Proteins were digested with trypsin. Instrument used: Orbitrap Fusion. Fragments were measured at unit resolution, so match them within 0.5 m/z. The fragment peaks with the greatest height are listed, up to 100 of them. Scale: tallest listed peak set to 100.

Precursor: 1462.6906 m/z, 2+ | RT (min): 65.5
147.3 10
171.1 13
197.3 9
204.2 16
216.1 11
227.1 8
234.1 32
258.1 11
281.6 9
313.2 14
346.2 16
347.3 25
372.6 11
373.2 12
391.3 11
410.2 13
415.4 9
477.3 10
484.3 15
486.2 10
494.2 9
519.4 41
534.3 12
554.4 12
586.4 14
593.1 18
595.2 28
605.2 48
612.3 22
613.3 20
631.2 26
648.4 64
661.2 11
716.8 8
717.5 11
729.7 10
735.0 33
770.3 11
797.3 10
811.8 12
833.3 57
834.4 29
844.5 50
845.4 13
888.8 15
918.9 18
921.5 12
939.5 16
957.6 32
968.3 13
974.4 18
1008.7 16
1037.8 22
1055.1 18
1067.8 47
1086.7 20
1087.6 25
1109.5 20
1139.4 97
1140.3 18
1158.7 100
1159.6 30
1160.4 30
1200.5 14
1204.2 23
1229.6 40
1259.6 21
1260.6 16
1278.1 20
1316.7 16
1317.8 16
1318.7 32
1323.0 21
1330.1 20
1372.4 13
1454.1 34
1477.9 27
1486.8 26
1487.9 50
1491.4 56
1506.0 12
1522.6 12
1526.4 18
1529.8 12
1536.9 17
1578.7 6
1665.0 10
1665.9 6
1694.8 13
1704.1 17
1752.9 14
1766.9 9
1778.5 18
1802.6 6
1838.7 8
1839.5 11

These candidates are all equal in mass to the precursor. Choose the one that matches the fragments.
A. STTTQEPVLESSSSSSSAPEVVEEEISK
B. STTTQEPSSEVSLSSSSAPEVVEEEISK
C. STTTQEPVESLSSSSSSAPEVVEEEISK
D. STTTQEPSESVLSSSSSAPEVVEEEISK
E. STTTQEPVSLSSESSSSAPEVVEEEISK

Result: A, STTTQEPVLESSSSSSSAPEVVEEEISK. Matching b and y ions: 20 for A, 16 for B, 17 for C, 17 for D and 15 for E.

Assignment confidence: firm
Marked peaks:
ion	m/z
y1	147.3
b2-H2O	171.1
y2	234.1
y3	347.3
b4-H2O	373.2
b4	391.3
b5	519.4
y5	605.2
b6-NH3	631.2
b6	648.4
a7 or y6-NH3	717.5
y7 or y16^2+	833.3
b8	844.5
b8 iso1	845.4
b9-H2O	939.5
b9	957.6
b10	1086.7
y22^2+	1139.4
y10	1158.7
y10 iso1	1159.6
y11	1229.6
y12	1316.7
y12 iso1	1317.8
parent-H2O^2+	1454.1
y16	1665.0
y16 iso1	1665.9
b18	1766.9
y18	1838.7
y18 iso1	1839.5